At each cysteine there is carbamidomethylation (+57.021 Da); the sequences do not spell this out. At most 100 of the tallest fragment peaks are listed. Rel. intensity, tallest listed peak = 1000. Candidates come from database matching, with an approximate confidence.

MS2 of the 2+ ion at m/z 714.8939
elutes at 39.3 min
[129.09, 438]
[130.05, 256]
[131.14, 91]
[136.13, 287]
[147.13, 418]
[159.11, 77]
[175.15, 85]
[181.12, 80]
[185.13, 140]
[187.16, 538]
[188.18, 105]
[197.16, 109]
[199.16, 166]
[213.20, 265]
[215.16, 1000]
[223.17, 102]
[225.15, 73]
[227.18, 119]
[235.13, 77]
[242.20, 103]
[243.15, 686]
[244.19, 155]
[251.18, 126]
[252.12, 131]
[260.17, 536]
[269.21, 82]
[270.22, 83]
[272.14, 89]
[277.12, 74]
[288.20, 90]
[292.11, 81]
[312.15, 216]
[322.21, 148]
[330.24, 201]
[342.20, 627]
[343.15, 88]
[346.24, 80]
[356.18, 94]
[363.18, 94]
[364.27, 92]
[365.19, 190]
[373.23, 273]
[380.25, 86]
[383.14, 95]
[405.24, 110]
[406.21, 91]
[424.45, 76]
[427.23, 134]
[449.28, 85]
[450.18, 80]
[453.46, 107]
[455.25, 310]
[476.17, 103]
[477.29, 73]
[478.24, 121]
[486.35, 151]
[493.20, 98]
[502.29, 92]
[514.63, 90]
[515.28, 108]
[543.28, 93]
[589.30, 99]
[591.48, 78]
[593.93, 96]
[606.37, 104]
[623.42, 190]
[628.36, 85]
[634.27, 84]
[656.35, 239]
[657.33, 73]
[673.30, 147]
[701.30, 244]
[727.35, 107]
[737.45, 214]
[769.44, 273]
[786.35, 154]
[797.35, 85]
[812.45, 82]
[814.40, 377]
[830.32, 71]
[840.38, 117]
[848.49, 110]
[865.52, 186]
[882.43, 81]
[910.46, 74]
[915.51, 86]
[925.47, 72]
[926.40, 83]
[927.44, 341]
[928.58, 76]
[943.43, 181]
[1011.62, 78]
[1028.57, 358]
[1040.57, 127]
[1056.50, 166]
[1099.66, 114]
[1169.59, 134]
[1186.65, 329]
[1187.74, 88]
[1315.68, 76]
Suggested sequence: LESAYQNHLILK
Posterior probability: 99%
PTMs: none
Molecular formula: C65H105N17O19
Precursor mass error: -2.8 ppm
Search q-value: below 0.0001
Measured neutral mass: 1427.773 Da
Residues whose order the peaks leave open: none
Annotated peaks: 129.09 (y1-H2O) | 136.13 (imm. Y) | 147.13 (y1) | 215.16 (a2) | 225.15 (b2-H2O) | 242.20 (y2-H2O) | 243.15 (b2) | 260.17 (y2) | 312.15 (b3-H2O) | 330.24 (b3) | 373.23 (y3) | 383.14 (b4-H2O) | 486.35 (y4) | 593.93 (y10^2) | 606.37 (y5-NH3) | 623.42 (y5) | 737.45 (y6) | 848.49 (y7-NH3) | 865.52 (y7) | 925.47 (b8-H2O) | 926.40 (b8-NH3) | 943.43 (b8) | 1011.62 (y8-NH3) | 1028.57 (y8) | 1056.50 (b9) | 1099.66 (y9) | 1169.59 (b10) | 1186.65 (y10) | 1187.74 (y10 iso1) | 1315.68 (y11)

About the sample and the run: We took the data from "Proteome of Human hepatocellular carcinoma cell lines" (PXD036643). Sample organism: Homo sapiens. Proteomic profiling of nine commonly used hepatocellular carcinoma cell lines, with each cell line's digest fractionated by high-pH reversed-phase chromatography into six fractions and analysed by data-dependent LC-MS/MS. The aim is a proteome overview of the cell lines and a spectral library for DIA quantification. The runs here are the six fractions of one replicate of the HCCLM3 cell line. Sample conditions: run type: fraction series; strain: HCCLM3; material: cultured cells; health: hepatocellular carcinoma; medium: DMEM with 10% fetal bovine serum; extract: whole-cell lysate tryptic peptides, high-pH reversed-phase fractionated; fraction: 4. The peptides come from proteins digested with trypsin. Fragment spectra were generated by HCD and measured on Q Exactive HF. The fragment scans are low resolution (about ±0.5 m/z).